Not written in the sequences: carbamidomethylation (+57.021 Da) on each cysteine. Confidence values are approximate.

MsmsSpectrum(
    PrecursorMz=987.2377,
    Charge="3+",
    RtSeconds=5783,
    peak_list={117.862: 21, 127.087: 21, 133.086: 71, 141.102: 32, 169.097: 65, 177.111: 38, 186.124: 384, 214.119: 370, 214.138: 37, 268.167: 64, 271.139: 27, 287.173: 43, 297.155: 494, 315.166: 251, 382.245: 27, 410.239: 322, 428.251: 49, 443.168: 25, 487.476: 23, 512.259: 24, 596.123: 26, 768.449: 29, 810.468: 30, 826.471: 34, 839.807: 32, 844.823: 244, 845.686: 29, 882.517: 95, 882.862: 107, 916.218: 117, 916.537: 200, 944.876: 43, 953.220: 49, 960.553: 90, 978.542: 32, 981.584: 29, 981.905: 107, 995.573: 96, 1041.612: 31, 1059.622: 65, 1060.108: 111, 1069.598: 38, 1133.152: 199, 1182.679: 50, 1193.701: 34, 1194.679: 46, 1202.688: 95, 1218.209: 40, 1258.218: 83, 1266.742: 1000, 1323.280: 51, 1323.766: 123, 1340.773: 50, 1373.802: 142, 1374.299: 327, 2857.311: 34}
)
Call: NVTLPAVFKAPIRPDIVNFVHTNLRK 0.90
Chemical formula: C137H223N39O34 | Precursor error: -0.2 ppm | Bonds covered: 12 of 25 | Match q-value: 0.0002 | Source protein: Large ribosomal subunit protein uL4 (RPL4, P36578) | Taxon: Homo sapiens | Order taken from the database: N1-V2, P11-D15, I16-V17, N18-V20, H21-K26
Annotation:
| m/z | ion |
|---|---|
| 141.10 | int PA-CO |
| 169.10 | int PA |
| 186.12 | a2 |
| 214.12 | b2 |
| 268.17 | int PAV |
| 287.17 | a3 |
| 297.16 | b3-H2O |
| 315.17 | b3 |
| 410.24 | b4-H2O |
| 428.25 | b4 |
| 768.45 | y6 |
| 810.47 | b15++ |
| 882.52 | y23+++ |
| 916.54 | b17++ |
| 995.57 | y17++ |
| 1041.61 | b10 |
| 1059.62 | y18++ |
| 1133.15 | y19++ |
| 1182.68 | y20++ |
| 1218.21 | y21++ |
| 1258.22 | y22-NH3++ |
| 1266.74 | y22++ |
| 1323.28 | y23++ |
| 1323.77 | y11-NH3 |
| 1340.77 | y11 |
| 1373.80 | y24++ |
| 1374.30 | y24++ isotope |

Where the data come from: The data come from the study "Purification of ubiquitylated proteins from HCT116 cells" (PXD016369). Organism(s): Homo sapiens. Experimental condition: strain: HCT116; material: cells; health: colon carcinoma; treatment: untreated; dose: 0 M; time: 0 min; extract: di-Gly peptide enrichment of TUBE-captured ubiquitylated proteins. Peptides were generated by digestion with trypsin. The peptides were measured on Q Exactive.